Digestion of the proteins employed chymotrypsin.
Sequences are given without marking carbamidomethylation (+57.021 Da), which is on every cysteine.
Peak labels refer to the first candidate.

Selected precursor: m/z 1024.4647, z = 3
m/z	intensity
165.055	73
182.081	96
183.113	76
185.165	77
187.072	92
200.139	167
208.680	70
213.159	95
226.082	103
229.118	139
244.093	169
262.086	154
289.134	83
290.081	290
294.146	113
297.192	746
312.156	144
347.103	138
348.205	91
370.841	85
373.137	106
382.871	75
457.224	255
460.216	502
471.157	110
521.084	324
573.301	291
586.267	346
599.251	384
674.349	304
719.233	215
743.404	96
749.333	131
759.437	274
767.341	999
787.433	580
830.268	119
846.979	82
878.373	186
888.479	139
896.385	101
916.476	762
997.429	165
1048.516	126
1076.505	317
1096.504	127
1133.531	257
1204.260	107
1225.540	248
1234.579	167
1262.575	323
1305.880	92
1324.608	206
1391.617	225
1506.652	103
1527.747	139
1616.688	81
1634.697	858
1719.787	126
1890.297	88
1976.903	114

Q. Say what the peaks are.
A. 182.08 (y1); 185.17 (int(LV-CO)); 187.07 (int(GE)); 200.14 (int(AK)); 213.16 (int(LV)); 226.08 (int(EN-H2O)); 229.12 (int(DI)); 244.09 (int(EN)); 262.09 (int(EC-CO)); 289.13 (int(KC)); 290.08 (int(EC)); 297.19 (int(PAK)); 347.10 (int(ECG)); 373.14 (int(EEN)); 457.22 (int(PAKC)); 460.22 (b4); 471.16 (y3); 573.30 (b5); 586.27 (int(PAKCE)); 599.25 (y4); 674.35 (b6); 749.33 (y6-H2O); 759.44 (a7); 767.34 (y6); 787.43 (b7); 878.37 (y7-H2O); 888.48 (a8); 896.39 (y7); 916.48 (b8); 997.43 (y8); 1048.52 (a9); 1076.51 (b9); 1096.50 (y9); 1133.53 (b10); 1225.54 (y10); 1234.58 (a11); 1262.58 (b11); 1324.61 (y11); 1391.62 (b12); 1616.69 (b14-H2O); 1634.70 (b14)

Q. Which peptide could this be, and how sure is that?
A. RSTDITIECGEENELVEVTEPAKCEY [almost certain, 99%]